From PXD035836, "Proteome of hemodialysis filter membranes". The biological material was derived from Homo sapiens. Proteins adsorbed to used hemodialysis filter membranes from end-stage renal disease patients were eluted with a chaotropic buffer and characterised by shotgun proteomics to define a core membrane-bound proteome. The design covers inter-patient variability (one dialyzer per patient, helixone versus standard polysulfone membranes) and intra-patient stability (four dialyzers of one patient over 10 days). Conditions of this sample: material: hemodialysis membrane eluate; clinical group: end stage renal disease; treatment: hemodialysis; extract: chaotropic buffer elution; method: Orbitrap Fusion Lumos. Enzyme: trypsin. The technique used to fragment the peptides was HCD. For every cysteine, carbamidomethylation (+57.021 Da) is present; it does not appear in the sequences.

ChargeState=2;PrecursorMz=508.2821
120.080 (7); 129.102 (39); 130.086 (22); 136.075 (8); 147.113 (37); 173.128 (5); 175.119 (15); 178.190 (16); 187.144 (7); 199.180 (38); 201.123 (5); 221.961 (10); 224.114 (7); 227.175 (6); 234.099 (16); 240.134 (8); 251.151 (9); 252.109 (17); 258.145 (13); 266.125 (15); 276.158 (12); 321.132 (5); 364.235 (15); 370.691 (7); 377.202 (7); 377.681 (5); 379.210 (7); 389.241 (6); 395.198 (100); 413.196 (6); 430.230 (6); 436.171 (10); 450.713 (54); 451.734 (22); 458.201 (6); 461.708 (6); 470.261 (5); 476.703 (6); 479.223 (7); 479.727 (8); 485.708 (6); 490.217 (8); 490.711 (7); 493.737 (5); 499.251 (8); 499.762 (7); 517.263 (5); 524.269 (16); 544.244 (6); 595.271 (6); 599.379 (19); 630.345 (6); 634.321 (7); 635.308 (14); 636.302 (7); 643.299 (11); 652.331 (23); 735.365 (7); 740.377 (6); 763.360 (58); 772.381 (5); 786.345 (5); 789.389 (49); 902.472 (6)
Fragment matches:
147.113 → y1
276.158 → y2
377.202 → y3
524.269 → y4
652.331 → y5
789.389 → y6
395.198 → y6++
902.472 → y7
451.734 → y7++
227.175 → b2
364.235 → b3
129.102 → y1-H2O
130.086 → y1-NH3
258.145 → y2-H2O
634.321 → y5-H2O
635.308 → y5-NH3
199.180 → a2
499.762 → precursor-NH3++
251.151 → int. LH
266.125 → int. HQ
379.210 → int. LHQ
120.080 → F immonium
Rank 1: LLHQFTEK, probability 99%
Modifications: none
Chemical formula: C47H74N12O13
Share of listed intensity explained: 53%
Backbone bonds with an ion: 7 of 7
From protein: Ras-related protein Rab-14 (RAB14, P61106)
Cleavage: one end was not made by the enzyme
Order taken from the database: none